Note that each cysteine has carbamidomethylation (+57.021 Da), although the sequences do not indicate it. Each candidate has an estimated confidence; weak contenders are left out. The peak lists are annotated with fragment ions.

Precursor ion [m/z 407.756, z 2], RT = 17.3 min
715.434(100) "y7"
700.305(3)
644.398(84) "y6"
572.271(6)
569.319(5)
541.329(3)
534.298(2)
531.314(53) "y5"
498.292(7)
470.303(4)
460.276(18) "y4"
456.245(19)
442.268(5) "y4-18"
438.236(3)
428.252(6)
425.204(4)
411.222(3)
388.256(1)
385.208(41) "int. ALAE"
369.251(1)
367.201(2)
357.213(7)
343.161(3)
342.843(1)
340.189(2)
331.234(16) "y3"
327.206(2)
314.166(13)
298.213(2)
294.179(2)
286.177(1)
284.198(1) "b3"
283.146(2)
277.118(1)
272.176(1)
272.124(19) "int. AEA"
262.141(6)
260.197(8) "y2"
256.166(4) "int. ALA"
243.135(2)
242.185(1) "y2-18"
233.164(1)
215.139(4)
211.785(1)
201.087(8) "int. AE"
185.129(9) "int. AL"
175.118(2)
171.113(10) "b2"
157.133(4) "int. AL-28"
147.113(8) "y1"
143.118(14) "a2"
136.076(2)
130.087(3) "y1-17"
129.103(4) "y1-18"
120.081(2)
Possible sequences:
1. VALAEAIK - confident
Modifications: none; Elemental formula: C37H67N9O11; Share of listed intensity explained: 76%; Bonds covered: 7 of 7; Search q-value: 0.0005; Source protein: pyruvate decarboxylase (PPAR00522_LOCUS19080, A0A7S0VED7); Protein positions: 524-531; Precursor neutral mass: 813.497 Da; Order not shown by the fragments: none

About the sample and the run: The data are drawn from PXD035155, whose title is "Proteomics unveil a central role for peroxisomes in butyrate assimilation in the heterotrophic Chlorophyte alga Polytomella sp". This one is from Polytomella sp. SAG 198.80. Conditions of this sample: strain: SAG 198.80; material: cells; medium: HBP medium with butyrate (1 gC/L); time: exponential growth phase. Proteolytic enzyme: trypsin. Measurements were performed with Q Exactive HF as the instrument.